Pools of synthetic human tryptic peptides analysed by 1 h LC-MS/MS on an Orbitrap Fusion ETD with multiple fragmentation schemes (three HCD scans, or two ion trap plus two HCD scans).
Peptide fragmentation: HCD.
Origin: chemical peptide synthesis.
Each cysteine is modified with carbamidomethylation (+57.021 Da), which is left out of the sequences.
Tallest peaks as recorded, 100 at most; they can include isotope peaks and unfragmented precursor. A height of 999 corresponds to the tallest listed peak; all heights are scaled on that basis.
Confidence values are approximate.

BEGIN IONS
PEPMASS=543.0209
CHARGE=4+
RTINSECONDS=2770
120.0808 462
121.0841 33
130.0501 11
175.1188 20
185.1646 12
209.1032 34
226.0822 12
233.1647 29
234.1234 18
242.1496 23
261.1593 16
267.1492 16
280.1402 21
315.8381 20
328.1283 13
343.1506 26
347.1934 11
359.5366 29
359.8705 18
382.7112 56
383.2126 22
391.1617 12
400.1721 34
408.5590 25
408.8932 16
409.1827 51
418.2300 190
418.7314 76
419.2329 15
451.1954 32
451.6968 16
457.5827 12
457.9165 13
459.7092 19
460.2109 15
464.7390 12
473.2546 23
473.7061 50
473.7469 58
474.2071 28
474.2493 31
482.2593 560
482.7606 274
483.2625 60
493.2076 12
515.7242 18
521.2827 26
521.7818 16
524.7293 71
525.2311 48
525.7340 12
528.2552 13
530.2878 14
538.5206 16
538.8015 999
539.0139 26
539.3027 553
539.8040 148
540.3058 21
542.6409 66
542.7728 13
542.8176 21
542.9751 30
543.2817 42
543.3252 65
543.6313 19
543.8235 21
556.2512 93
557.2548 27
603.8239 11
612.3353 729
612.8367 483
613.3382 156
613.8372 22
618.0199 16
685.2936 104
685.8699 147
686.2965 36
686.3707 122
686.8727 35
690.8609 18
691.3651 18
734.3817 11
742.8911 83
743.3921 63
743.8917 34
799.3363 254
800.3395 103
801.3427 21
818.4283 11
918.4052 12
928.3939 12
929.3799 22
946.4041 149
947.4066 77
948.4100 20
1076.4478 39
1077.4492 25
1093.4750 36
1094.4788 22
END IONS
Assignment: AHAEFENFFLQAAAQYRR
Conf.: 0.99
Explained intensity: 90% | Backbone bonds with an ion: 13 of 17
Identified fragments: imm(F) at 120.0808; imm(F)+i at 121.0841; y1 at 175.1188; b2 at 209.1032; int. FL-CO at 233.1647; int. LQ at 242.1496; int. FL at 261.1593; b3 at 280.1402; b6²⁺ at 343.1506; y5²⁺ at 347.1934; y9³⁺ at 359.5366; y9³⁺+i at 359.8705; y6²⁺ at 382.7112; y6²⁺+i at 383.2126; int. FEN at 391.1617; b7²⁺ at 400.1721; y10³⁺ at 408.5590; y10³⁺+i at 408.8932; b4 at 409.1827; y7²⁺ at 418.2300; y7²⁺+i at 418.7314; y7²⁺+2i at 419.2329; y11³⁺ at 457.5827; y11³⁺+i at 457.9165; b8²⁺ at 473.7061; y8-NH3²⁺ at 473.7469; b8²⁺+i at 474.2071; y8-NH3²⁺+i at 474.2493; y8²⁺ at 482.2593; y8²⁺+i at 482.7606; y8²⁺+2i at 483.2625; a5 at 528.2552; y9-NH3²⁺ at 530.2878; p-H2O⁴⁺ at 538.5206; y9²⁺ at 538.8015; y9²⁺+i at 539.3027; y9²⁺+2i at 539.8040; y9²⁺+3i at 540.3058; b5 at 556.2512; b5+i at 557.2548; y10-NH3²⁺ at 603.8239; y10²⁺ at 612.3353; y10²⁺+i at 612.8367; y10²⁺+2i at 613.3382; y10²⁺+3i at 613.8372; b6 at 685.2936; y11²⁺ at 685.8699; b6+i at 686.2965; y11²⁺+i at 686.3707; y11²⁺+2i at 686.8727; y12-NH3²⁺ at 734.3817; y12²⁺ at 742.8911; y12²⁺+i at 743.3921; y12²⁺+2i at 743.8917; b7 at 799.3363; b7+i at 800.3395; b7+2i at 801.3427; y7-NH3 at 818.4283; a8 at 918.4052; b8-H2O at 928.3939; b8-NH3 at 929.3799; b8 at 946.4041; b8+i at 947.4066; b8+2i at 948.4100; b9-NH3 at 1076.4478; b9-NH3+i at 1077.4492; b9 at 1093.4750; b9+i at 1094.4788